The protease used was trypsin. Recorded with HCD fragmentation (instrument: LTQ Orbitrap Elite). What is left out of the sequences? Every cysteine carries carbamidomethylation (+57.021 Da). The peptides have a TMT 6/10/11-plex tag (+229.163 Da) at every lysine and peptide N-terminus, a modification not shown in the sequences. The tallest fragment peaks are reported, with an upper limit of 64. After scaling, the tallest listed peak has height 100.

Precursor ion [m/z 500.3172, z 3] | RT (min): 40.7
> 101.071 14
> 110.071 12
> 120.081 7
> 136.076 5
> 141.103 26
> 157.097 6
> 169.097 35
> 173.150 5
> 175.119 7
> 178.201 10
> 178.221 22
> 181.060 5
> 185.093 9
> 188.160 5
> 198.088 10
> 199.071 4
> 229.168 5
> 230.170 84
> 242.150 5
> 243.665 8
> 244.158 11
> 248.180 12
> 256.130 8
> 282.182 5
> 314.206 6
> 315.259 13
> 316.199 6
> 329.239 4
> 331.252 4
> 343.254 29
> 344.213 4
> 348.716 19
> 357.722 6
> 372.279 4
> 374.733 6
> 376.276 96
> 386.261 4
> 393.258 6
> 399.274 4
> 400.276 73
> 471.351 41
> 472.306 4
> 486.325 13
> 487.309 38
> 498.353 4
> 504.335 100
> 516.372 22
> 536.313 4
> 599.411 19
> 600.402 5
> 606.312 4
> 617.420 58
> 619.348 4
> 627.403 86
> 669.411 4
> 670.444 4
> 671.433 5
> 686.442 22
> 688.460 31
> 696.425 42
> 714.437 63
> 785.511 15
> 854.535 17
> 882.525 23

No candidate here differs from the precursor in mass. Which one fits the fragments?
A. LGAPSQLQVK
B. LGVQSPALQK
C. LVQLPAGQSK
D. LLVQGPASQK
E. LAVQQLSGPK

Answer: B
The counts of b and y ions that match are 3 for A, 11 for B, 2 for C, 3 for D and 2 for E.

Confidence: secure, 99%
Assigned peaks: 101.071: imm(Q), 141.103: PA-CO internal, 157.097: GV internal, 169.097: PA internal, 185.093: SP internal, 230.170: tag ion, 242.150: LQ internal, 244.158: y2-NH3^2, 256.130: SPA internal, 282.182: PAL internal, 315.259: a1, 343.254: b1, 372.279: a2, 376.276: y1, 393.258: y5^2, 400.276: b2, 471.351: a3, 486.325: y2-H2O, 487.309: y2-NH3, 504.335: y2, 599.411: y3-H2O, 617.420: y3, 627.403: b4, 670.444: y4-H2O, 671.433: y4-NH3, 686.442: a5, 688.460: y4, 696.425: b5-H2O, 714.437: b5, 785.511: y5, 854.535: y6-H2O, 882.525: b7